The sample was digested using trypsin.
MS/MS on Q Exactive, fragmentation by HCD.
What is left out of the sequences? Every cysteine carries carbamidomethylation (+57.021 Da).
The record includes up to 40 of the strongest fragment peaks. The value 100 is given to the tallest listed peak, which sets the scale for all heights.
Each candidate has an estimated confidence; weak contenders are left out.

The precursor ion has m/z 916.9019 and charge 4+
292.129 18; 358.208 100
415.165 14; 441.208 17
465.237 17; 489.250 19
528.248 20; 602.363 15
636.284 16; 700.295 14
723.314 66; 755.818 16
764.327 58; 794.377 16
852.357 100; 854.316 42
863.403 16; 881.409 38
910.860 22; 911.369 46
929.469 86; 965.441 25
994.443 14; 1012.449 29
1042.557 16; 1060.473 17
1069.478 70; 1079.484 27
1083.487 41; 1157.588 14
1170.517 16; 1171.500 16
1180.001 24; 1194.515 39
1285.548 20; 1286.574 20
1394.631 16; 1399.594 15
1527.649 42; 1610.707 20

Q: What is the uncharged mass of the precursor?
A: By the relation M = (m/z − 1.00728) × 4, M is 3663.578 Da.

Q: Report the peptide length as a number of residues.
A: Residues: 34.

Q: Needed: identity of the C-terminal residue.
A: K = lysine.

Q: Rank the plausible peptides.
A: ALHGEATNSMASDNQPEGMISESLDNLESM[Oxidation]MPNK (strong, 90%) / ALHGEATNSMASDNQPEGMISESLDNLESMM[Oxidation]PNK (very weak, 10%)
Too few site-determining ions to place the modification firmly.

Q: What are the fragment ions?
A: 358.208 = y3+, 852.357 = y7+, 1069.478 = y19++, 723.314 = y6+, 764.327 = b15++, 1527.649 = b15+, 1083.487 = b11+, 1194.515 = y10+, 881.409 = b9+, 1012.449 = b10+, 1079.484 = y9+, 965.441 = y8+, 1285.548 = b13+, 1610.707 = y14+, 528.248 = internal PEGMI, 489.250 = y4+, 1060.473 = y19-H2O++, 441.208 = b9++, 755.818 = b15-NH3++, 863.403 = b9-H2O+, 1170.517 = b12+, 794.377 = b8+, 636.284 = y5+, 1394.631 = y12+, 1399.594 = b14+, 415.165 = internal PEGM, 994.443 = b10-H2O+, 700.295 = b14++

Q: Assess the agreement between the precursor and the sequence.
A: From the calculated m/z, 916.9022, an error of -0.3 ppm follows.

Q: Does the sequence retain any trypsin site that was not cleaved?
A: None.